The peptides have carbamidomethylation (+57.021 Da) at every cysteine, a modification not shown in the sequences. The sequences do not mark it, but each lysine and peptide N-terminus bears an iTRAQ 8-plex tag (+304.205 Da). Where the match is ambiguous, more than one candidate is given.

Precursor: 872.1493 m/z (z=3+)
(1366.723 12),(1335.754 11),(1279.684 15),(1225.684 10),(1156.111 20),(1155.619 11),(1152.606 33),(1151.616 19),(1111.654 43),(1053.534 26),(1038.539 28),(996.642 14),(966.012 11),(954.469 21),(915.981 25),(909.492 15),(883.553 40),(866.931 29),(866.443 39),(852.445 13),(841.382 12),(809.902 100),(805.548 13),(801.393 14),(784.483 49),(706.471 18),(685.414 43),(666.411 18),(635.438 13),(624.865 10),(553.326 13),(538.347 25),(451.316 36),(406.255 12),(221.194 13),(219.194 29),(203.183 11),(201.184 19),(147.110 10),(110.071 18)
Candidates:
1. TFIQDEIQSHDIVVFSK (0.99)
Modified residues: only the fixed ones
Mass error: -0.1 ppm
Backbone bonds with an ion: 15 of 16
Taxon: Phaeodactylum tricornutum
Precursor neutral mass: 2613.426 Da
Residues whose order the peaks leave open: Q4-D5
What each peak is: 451.316 (y1), 538.347 (y2), 685.414 (y3), 784.483 (y4), 883.553 (y5), 996.642 (y6), 1111.654 (y7), 624.865 (y8++), 1335.754 (y9), 406.255 (b1), 553.326 (b2), 666.411 (b3), 909.492 (b5), 1038.539 (b6), 1151.616 (b7), 1279.684 (b8), 1366.723 (b9), 809.902 (b11++), 866.443 (b12++), 915.981 (b13++), 966.012 (y14-H2O++), 801.393 (b11-NH3++), 110.071 (imm H)

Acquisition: Source organism: Phaeodactylum tricornutum. The sample: material: cells. Proteolysis: trypsin. Tandem mass spectra were obtained on LTQ Orbitrap Velos.